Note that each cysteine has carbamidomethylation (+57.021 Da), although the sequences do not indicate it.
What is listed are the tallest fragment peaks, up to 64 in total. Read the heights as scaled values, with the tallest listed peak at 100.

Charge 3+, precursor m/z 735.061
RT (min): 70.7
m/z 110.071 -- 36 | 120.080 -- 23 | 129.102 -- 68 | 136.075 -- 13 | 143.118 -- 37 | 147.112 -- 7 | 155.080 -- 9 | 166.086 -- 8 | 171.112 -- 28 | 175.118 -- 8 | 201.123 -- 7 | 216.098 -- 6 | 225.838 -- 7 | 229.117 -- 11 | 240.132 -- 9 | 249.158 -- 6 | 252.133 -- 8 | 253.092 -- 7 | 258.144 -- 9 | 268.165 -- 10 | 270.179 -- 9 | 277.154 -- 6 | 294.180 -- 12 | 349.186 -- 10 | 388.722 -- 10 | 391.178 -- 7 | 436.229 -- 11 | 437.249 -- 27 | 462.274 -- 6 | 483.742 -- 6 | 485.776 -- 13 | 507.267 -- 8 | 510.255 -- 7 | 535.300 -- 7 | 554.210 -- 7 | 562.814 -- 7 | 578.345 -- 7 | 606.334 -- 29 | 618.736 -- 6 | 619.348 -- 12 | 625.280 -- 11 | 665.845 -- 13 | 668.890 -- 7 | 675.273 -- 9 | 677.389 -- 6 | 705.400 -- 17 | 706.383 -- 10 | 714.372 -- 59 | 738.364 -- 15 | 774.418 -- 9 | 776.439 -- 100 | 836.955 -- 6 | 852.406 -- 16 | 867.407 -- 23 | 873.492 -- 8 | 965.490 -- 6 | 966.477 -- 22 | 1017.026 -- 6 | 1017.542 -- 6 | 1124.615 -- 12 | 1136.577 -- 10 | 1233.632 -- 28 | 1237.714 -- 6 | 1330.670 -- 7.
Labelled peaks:
* 166.086 = y_1
* 294.180 = y_2
* 510.255 = y_4
* 625.280 = y_5
* 738.364 = y_6
* 867.407 = y_7
* 966.477 = y_8
* 483.742 = y_8++
* 1136.577 = y_10
* 1233.632 = y_11
* 665.845 = y_12++
* 714.372 = y_13++
* 1017.026 = y_19++
* 171.112 = b_2
* 270.179 = b_3
* 606.334 = b_6
* 705.400 = b_7
* 776.439 = b_8
* 388.722 = b_8++
* 873.492 = b_9
* 437.249 = b_9++
* 485.776 = b_10++
* 1124.615 = b_12
* 562.814 = b_12++
* 1237.714 = b_13
* 619.348 = b_13++
* 668.890 = b_14++
* 277.154 = y_2-NH3
* 143.118 = a_2
* 155.080 = internal PG
* 201.123 = internal VE-CO
* 229.117 = internal VE
* 240.132 = internal EK-H2O
* 252.133 = internal PPG
* 258.144 = internal EK
* 268.165 = internal VAP
* 349.186 = internal PPPG
* 436.229 = internal VAQH
* 110.071 = imm. H
* 120.080 = imm. F
Likeliest peptide: AVVAQHVAPPPGIVEIDSEKF (prob. 0.99)
Modifications: none
Formula: C101H159N25O30
Cleavages seen: 16 of 20
Protein: AT-rich interactive domain-containing protein 2 (ARID2, Q68CP9)
Taxon: Homo sapiens
Order taken from the database: A1-V2, A4-H6, S18-E19

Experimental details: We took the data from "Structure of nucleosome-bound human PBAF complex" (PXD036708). The material is from Homo sapiens. Proteins were cut into peptides with trypsin. Fragmentation was carried out by HCD, with Q Exactive as the instrument.